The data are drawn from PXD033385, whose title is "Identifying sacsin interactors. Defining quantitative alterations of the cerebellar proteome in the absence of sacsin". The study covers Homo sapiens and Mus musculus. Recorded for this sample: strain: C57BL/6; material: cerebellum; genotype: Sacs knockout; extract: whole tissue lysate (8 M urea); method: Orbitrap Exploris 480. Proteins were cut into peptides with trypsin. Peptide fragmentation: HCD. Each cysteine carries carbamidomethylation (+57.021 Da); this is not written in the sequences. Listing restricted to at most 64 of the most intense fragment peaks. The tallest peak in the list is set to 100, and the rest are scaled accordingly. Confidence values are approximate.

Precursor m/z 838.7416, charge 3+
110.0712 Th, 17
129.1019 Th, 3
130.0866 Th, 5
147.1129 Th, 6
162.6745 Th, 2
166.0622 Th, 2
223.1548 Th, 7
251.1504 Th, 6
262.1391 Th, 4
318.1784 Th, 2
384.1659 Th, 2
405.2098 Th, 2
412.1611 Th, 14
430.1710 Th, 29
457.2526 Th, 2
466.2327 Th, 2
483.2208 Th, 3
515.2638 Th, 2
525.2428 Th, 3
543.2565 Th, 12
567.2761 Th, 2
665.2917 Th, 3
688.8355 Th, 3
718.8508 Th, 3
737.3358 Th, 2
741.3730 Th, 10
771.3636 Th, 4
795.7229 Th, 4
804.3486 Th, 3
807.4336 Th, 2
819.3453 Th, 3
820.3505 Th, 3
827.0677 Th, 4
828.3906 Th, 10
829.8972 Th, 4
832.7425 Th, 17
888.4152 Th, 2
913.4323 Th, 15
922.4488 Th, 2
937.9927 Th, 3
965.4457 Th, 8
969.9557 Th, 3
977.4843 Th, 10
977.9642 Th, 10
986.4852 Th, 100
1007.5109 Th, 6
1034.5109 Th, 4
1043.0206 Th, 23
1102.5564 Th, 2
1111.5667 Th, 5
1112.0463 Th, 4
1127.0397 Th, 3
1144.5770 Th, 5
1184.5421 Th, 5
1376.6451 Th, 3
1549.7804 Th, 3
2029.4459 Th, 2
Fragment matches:
147.1129	y1 +K
262.1391	y2 +D
466.2327	y4 +GF
567.2761	y5 +T
771.3636	y7 +GF
828.3906	y8 +G
965.4457	y9 +H
483.2208	y9++
1376.6451	y13
688.8355	y13++
888.4152	y16++ +NRE
986.4852	y18++ +PV
1043.0206	y19++ +L
1111.5667	y20++ +H
741.3730	y20+++
795.7229	y21+++ +Y
430.1710	b3 +EYH
543.2565	b4 +L
718.8508	b12++
1549.7804	b13 +L
1127.0397	b20++
1184.5421	b21++ +D
129.1019	y1-H2O
130.0866	y1-NH3
977.4843	y18-H2O++
977.9642	y18-NH3++
1034.5109	y19-NH3++
1102.5564	y20-H2O++
412.1611	b3-H2O
525.2428	b4-H2O
515.2638	a4
832.7425	prec-H2O+++
223.1548	int HL-CO
251.1504	int HL
110.0712	imm H
Possible identities: {"EYHLPVNREPNSLHGGFTGFDK": 0.99}
Modified residues: none
Formula: C113H164N32O34
Precursor error: -2.3 ppm
Bond coverage: 14 of 21
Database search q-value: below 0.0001
From protein: Galactose mutarotase (Galm, Q8K157)
Protein positions: 94-115
Taxon: Mus musculus
Neutral mass: 2513.203 Da